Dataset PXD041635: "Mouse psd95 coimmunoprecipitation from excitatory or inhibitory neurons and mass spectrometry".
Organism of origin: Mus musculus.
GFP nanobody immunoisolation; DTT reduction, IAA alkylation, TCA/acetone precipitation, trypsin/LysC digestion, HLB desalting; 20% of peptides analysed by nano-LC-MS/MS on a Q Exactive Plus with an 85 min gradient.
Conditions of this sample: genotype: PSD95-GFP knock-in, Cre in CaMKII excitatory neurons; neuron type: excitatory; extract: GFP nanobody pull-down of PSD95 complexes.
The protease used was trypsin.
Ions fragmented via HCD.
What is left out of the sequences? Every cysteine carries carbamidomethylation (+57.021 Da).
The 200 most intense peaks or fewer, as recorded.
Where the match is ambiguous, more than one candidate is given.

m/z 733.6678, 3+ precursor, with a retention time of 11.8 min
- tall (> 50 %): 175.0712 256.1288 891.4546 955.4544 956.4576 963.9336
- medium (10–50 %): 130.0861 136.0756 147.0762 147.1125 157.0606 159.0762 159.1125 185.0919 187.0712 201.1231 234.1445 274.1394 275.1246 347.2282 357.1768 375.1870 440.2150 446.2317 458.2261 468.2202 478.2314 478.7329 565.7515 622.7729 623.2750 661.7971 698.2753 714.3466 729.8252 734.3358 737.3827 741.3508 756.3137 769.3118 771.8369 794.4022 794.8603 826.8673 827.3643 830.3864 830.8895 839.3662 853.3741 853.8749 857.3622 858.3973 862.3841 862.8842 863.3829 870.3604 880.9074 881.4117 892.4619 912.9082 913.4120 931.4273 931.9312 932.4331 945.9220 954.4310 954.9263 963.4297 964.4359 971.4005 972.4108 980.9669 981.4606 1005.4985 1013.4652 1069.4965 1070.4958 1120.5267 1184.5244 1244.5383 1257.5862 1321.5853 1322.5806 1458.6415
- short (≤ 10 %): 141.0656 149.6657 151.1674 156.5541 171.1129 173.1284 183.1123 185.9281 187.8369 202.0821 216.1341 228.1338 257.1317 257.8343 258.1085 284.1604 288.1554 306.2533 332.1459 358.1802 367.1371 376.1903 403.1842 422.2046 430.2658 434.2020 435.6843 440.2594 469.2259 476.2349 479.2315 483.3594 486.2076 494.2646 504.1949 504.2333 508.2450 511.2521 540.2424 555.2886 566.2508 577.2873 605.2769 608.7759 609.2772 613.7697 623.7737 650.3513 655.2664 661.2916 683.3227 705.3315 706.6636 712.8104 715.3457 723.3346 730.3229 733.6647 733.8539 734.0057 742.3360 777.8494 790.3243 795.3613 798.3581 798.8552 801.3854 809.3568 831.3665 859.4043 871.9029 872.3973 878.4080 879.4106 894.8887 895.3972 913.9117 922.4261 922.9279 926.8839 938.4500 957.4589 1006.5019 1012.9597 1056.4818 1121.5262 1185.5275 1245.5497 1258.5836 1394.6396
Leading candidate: SSVTTAGHHHN[+0.9840]NPGSGYM[+15.9949]LSK
Assignment confidence: 0.95
Mods: deamidation on N11 and oxidation on M18 | Molecular formula: C91H139N29O33S | Calculated monoisotopic mass: 2197.9811 Da | Explained intensity: 78% | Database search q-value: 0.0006 | Protein: Glutamate receptor ionotropic, NMDA 2B (Grin2b, Q01097) | Measured neutral mass: 2197.982 Da | Residues whose order the peaks leave open: none
Peak assignments: 130.0861: y1-17, 136.0756: immonium Y, 147.0762: a2, 147.1125: y1, 157.0606: b2-18, 173.1284: internal-VT-28, 175.0712: b2, 183.1123: internal-VT-18, 201.1231: internal-VT, 202.0821: internal-GSG, 216.1341: y2-18, 234.1445: y2, 256.1288: b3-18, 257.1317: b3-18 isotope, 274.1394: b3, 275.1246: internal-HH, 288.1554: internal-SVT, 332.1459: internal-GHH, 347.2282: y3, 357.1768: b4-18, 358.1802: b4-18 isotope, 367.1371: internal-HN[+0.9840]N, 375.1870: b4, 376.1903: b4 isotope, 403.1842: internal-AGHH, 430.2658: y4-64, 446.2317: y9-64(2+), 458.2261: b5-18, 476.2349: b5, 478.2314: y9(2+), 478.7329: y9(2+) isotope, 479.2315: y9(2+) 2nd isotope, 494.2646: y4, 504.1949: internal-HHN[+0.9840]N, 565.7515: b11(2+), 566.2508: b11(2+) isotope, 613.7697: b12-18(2+), 622.7729: b12(2+), 623.2750: b12(2+) isotope, 623.7737: b12(2+) 2nd isotope, 650.3513: y6-64, 661.2916: y12(2+), 714.3466: y6, 715.3457: y6 isotope, 723.3346: b8-18, 729.8252: y13(2+), 730.3229: y13(2+) isotope, 733.6647: p(3+), 734.0057: p(3+) isotope, 734.3358: p(3+) 2nd isotope, 737.3827: y7-64, 741.3508: b8, 771.8369: b16(2+), 794.4022: y8-64, 794.8603: y15-64(2+), 795.3613: y15-64(2+) isotope, 798.3581: y14(2+), 798.8552: y14(2+) isotope, 801.3854: y7, 826.8673: y15(2+), 827.3643: y15(2+) isotope, 830.3864: y16-64(2+), 830.8895: y16-64(2+) isotope, 853.3741: b17(2+), 853.8749: b17(2+) isotope, 858.3973: y8, 859.4043: y8 isotope, 862.3841: y16(2+), 862.8842: y16(2+) isotope, 863.3829: y16(2+) 2nd isotope, 878.4080: b9, 879.4106: b9 isotope, 880.9074: y17-64(2+), 881.4117: y17-64(2+) isotope, 891.4546: y9-64, 892.4619: y9-64 isotope, 912.9082: y17(2+), 913.4120: y17(2+) isotope, 913.9117: y17(2+) 2nd isotope, 926.8839: b18(2+), 931.4273: y18-64(2+), 931.9312: y18-64(2+) isotope, 932.4331: y18-64(2+) 2nd isotope, 954.4310: y18-18(2+), 954.9263: y18-18(2+) isotope, 955.4544: y9, 956.4576: y9 isotope, 957.4589: y9 2nd isotope, 963.4297: y18(2+), 963.9336: y18(2+) isotope, 964.4359: y18(2+) 2nd isotope, 980.9669: y19-64(2+), 981.4606: y19-64(2+) isotope, 1005.4985: y10-64, 1006.5019: y10-64 isotope, 1012.9597: y19(2+), 1013.4652: y19(2+) isotope, 1056.4818: y20(2+), 1069.4965: y10, 1070.4958: y10 isotope, 1120.5267: y11-64, 1121.5262: y11-64 isotope, 1184.5244: y11, 1185.5275: y11 isotope, 1244.5383: b12, 1245.5497: b12 isotope, 1257.5862: y12-64, 1258.5836: y12-64 isotope, 1321.5853: y12, 1322.5806: y12 isotope, 1394.6396: y13-64, 1458.6415: y13